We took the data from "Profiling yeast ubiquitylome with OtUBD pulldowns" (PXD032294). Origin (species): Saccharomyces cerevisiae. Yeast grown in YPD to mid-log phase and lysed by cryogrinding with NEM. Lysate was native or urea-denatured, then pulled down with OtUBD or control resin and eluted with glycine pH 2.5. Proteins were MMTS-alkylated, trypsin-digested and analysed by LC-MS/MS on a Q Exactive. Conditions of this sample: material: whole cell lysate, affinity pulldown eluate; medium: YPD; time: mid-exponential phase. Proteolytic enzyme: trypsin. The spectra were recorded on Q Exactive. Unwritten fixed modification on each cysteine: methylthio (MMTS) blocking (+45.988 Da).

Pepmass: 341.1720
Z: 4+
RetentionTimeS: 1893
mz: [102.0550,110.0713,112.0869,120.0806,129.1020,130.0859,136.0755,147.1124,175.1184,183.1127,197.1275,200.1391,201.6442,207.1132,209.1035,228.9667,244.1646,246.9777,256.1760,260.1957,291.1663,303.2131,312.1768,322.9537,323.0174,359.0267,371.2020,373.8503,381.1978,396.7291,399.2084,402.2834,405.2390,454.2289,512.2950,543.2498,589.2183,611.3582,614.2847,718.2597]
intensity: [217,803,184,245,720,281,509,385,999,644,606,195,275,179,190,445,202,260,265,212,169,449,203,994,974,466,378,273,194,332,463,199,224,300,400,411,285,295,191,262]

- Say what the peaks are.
  * 175.12 = y1
* 303.21 = y2
* 201.64 = y3++
* 373.85 = y9+++
* 102.06 = a1
* 402.28 = y3
* 112.09 = imm R-NH3

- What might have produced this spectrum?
  ELSDRDDEVKR
Probability: 0.99